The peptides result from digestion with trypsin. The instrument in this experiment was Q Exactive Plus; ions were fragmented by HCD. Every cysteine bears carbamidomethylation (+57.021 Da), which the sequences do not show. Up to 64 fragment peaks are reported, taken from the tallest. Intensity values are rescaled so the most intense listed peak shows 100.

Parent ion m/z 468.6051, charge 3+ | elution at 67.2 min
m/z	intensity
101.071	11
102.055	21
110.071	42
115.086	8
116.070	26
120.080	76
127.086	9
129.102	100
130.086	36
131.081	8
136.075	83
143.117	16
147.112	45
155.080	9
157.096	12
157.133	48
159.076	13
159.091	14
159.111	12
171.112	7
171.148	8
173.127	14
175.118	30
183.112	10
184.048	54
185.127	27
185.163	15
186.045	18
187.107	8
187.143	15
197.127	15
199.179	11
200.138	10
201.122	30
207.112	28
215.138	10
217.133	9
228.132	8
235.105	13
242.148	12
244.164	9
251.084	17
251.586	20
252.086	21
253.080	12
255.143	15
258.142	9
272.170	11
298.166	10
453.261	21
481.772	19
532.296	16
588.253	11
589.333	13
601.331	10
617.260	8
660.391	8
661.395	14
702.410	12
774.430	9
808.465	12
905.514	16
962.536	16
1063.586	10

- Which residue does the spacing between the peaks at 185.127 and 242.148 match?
  They sit 57.021 apart, and that matches glycine (G) (residue mass 57.021).

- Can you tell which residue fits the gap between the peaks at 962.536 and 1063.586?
  The gap amounts to 101.050; the matching residue is threonine (T) at residue mass 101.048.

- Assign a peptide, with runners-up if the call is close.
  LAGVTGPFTVRASK
Match confidence: firm, 99%

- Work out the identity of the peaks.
  imm F = 120.080; y1-H2O = 129.102; y1-NH3 = 130.086; y1 = 147.112; a2 = 157.133; b2 = 185.127; internal-AGV = 228.132; b3 = 242.148; internal-GVT = 258.142; y8(2+) = 453.261; y9(2+) = 481.772; y10(2+) = 532.296; y12-H2O(2+) = 601.331; y6 = 661.395; y7 = 808.465; y8 = 905.514; y9 = 962.536; y10 = 1063.586

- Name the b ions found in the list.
  b2 and b3.

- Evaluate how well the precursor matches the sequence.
  The expected m/z is 468.6050, making the error +0.2 ppm.

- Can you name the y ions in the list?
  y1, y6, y7, y8, y9 and y10.

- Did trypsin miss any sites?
  Uncut after R11; total 1.